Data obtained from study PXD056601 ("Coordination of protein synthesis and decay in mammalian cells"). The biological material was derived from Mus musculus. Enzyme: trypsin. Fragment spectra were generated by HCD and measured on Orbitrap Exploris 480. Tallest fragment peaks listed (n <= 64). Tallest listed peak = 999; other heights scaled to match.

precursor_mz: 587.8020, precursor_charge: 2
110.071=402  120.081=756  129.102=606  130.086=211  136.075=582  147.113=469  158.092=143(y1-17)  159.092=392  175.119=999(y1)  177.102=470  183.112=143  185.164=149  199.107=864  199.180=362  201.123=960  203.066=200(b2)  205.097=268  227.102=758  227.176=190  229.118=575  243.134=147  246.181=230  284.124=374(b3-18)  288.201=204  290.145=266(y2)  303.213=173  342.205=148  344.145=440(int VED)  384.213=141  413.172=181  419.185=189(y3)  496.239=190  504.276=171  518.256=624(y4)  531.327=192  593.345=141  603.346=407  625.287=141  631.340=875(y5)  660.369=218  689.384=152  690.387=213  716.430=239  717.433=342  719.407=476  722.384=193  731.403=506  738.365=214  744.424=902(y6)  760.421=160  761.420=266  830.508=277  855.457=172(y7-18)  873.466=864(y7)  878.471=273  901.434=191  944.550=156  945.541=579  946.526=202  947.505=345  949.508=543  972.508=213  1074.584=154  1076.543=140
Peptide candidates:
1. N[+0.9840]SVELLVEDR (secure, 98%)
Molecular formula: C49H83N13O20
Calculated monoisotopic mass: 1173.5877 Da
Matched intensity: 27%
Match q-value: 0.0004
Protein match: Filamin-B (Flnb, Q80X90)
Organism: Mus musculus
Stretches of unproven order: N1-S2